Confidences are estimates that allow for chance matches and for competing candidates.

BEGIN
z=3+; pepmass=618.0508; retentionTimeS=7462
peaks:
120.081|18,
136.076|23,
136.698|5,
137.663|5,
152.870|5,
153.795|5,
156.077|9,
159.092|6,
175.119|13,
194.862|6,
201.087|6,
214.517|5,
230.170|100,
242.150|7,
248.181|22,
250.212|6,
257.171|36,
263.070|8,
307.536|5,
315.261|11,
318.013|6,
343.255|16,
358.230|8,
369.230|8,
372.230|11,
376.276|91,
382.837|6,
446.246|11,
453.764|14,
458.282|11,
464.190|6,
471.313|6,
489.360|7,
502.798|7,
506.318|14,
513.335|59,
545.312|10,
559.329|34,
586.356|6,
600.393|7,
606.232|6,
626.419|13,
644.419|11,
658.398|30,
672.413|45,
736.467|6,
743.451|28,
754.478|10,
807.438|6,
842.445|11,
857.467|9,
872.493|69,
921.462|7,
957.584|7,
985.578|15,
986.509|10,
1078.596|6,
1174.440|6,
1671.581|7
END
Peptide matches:
- [TMT6plex]-DTILAELLQIHK[TMT6plex] 99%
PTMs: a TMT 6/10/11-plex tag on the N-terminus and a TMT 6/10/11-plex tag on K12
Theoretical neutral mass: 1851.1235 Da
Backbone bonds with an ion: 10 of 11
From protein: Transcriptional regulator ATRX (Atrx, Q61687)
Protein's organism: Mus musculus
Precursor neutral mass: 1851.131 Da
Order not shown by the fragments: D1-T2
Ions assigned: 201.087 = internal AE; 230.170 = whole tag; 242.150 = internal LQ; 257.171 = y2²⁺; 369.230 = y4-NH3²⁺; 376.276 = y1; 446.246 = b2; 513.335 = y2; 559.329 = b3; 626.419 = y3; 644.419 = a4; 672.413 = b4; 736.467 = y4-H2O; 743.451 = b5; 754.478 = y4; 872.493 = b6; 957.584 = a7; 985.578 = b7

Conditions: Taxon: Mus musculus. Experimental condition: material: spinal cord, Triton X-100 insoluble fraction; extract: 0.5% Triton X-100 insoluble fraction. Protease used: trypsin. The spectra were recorded on Orbitrap Fusion Lumos.